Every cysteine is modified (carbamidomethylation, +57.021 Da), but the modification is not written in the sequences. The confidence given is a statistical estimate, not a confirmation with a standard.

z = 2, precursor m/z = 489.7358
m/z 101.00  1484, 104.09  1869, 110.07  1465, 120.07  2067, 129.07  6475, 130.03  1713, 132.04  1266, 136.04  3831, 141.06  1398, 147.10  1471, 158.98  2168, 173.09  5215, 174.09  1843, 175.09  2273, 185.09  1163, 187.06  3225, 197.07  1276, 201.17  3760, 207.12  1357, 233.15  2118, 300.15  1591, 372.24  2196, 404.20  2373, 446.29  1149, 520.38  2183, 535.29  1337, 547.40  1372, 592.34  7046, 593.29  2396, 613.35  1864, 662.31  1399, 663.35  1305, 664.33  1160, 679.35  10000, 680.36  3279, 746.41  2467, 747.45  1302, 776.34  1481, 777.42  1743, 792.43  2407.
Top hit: ADLSGMSGAR(+14.02)
Match probability: 35%
Lower-ranked matches: something unlisted, 65%
Measured neutral mass: 977.457 Da
What each peak is: 679.35 y7, 592.34 y6, 680.36 y7 13C, 187.06 b2, 792.43 y8, 593.29 y6 13C, 404.20 y4, 104.09 imm M, 300.15 b3, 662.31 b7, 535.29 y5

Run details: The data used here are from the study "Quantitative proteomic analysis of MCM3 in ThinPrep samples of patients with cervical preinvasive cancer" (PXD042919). Sample from Homo sapiens. Recorded for this sample: material: cervical cytology cells (ThinPrep liquid-based sample); method: Orbitrap Fusion, DDA. The peptides result from digestion with trypsin. Expect fragment mass errors of up to 0.5 m/z.